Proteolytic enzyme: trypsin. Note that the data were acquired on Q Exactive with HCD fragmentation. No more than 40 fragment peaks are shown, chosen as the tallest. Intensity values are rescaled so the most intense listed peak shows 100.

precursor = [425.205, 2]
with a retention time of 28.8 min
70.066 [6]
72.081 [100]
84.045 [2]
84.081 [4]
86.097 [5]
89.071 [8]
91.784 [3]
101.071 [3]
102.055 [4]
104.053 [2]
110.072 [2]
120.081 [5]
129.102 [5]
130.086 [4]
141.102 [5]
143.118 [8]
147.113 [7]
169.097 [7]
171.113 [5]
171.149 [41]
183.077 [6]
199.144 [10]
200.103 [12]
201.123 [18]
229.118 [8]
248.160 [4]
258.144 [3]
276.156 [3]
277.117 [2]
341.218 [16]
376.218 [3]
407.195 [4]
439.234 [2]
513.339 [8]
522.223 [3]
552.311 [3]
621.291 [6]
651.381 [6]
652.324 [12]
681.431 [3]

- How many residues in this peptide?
  Peptide length = 7 residues.

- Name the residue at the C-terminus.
  Lysine (K).

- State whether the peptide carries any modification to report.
  No, nothing to report.

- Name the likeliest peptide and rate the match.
  VEVDMEK, 99%

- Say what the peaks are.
  V immonium: 72.08
a(2): 201.12
b(2): 229.12
y(1): 147.11
y(5): 621.29
y(1)-H2O: 129.10
y(3): 407.20
y(1)-NH3: 130.09
E immonium: 102.06
K-NH3 immonium: 84.08
y(2): 276.16
y(2)-H2O: 258.14
y(4): 522.22
M immonium: 104.05
E-H2O immonium: 84.05

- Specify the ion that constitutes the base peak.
  m/z 72.081 is V immonium: the immonium ion of valine.

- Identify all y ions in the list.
  y1, y2, y3, y4 and y5.

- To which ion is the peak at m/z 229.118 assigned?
  The peak at m/z 229.118 belongs to b(2), i.e. the first 2 residues (VE), charge 1+.